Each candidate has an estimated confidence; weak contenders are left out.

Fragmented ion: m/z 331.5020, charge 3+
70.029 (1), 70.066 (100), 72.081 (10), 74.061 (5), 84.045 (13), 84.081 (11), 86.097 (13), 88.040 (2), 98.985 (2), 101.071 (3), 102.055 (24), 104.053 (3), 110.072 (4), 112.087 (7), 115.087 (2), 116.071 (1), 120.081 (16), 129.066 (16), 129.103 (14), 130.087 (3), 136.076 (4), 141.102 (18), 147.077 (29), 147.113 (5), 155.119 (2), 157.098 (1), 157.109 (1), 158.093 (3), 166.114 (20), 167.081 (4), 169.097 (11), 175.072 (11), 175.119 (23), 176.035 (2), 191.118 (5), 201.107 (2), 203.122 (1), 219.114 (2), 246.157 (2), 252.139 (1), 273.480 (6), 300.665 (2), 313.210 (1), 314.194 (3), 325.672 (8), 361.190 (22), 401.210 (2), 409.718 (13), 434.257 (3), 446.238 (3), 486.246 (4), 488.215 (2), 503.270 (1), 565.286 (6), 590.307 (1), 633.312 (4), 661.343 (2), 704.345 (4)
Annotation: 70.066 [immonium P] | 88.040 [immonium D] | 112.087 [immonium R-17] | 120.081 [immonium F] | 141.102 [int PA-28] | 147.077 [a2] | 157.109 [y1-18] | 158.093 [y1-17] | 166.114 [y2(2+)] | 169.097 [int PA] | 175.072 [b2] | 175.119 [y1] | 191.118 [int AF-28] | 219.114 [int AF] | 252.139 [y4(2+)] | 273.480 [y7(3+)] | 313.210 [y2-18] | 314.194 [y2-17] | 325.672 [y5(2+)] | 361.190 [y6(2+)] | 409.718 [y7(2+)] | 486.246 [y4-17] | 488.215 [int PAFGD] | 503.270 [y4] | 633.312 [y5-17] | 704.345 [y6-17]
Peptide: SSPAFGDRR [confident, 99%]
Modifications: none | Matched intensity: 65% | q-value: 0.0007 | Protein match: Delta-aminolevulinic acid dehydratase (ALAD, P13716) | Location: 214-222 | Protein's organism: Homo sapiens | Order taken from the database: G6-D7

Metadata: The sample was obtained from Homo sapiens. Sample conditions: material: prostate tissue; clinical group: benign prostatic hyperplasia. Proteins were subjected to digestion with trypsin. MS/MS on Q Exactive, fragmentation by HCD.